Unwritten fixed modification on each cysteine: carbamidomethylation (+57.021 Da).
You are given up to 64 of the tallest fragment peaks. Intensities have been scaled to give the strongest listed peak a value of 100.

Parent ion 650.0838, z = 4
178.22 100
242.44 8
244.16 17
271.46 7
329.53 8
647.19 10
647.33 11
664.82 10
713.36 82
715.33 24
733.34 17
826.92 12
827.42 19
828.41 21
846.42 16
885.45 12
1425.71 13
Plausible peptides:
1. CPFGALSIVNLPSNLEK(+114.04)ETTHR (90%)
Modified residues: a diglycine remnant of ubiquitin on K17; Chemical formula: C112H181N33O36S; Mass error: -0.3 ppm; Intensity explained: 56%; Source protein: ATP-binding cassette sub-family E member 1 (ABCE1, P61221); Protein positions: 65-86; Neutral mass: 2596.306 Da; Residues the ladder does not order: C1-S7, N10-L11, P12-E16, K17-R22
Marked peaks:
178.22 100 n/a
242.44 8 n/a
244.16 17 n/a
271.46 7 n/a
329.53 8 n/a
647.19 10 n/a
647.33 11 n/a
664.82 10 n/a
713.36 82 y11++
715.33 24 b7-H2O
733.34 17 b7
826.92 12 y13++
827.42 19 y13++ 13C
828.41 21 b8-H2O
846.42 16 b8
885.45 12 y6
1425.71 13 y11

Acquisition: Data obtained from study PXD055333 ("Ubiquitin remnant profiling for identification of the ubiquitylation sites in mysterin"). The sample was sourced from Homo sapiens. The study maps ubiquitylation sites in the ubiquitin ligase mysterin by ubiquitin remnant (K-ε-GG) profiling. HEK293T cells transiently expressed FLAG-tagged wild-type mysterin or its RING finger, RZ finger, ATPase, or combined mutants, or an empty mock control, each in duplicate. Sample details: strain: HEK293T; material: cells; genotype: mysterin wild type overexpression; extract: K-ε-GG ubiquitin remnant peptide enrichment. Proteins were proteolysed with trypsin. Fragmentation was carried out by HCD, with Orbitrap Fusion Lumos as the instrument.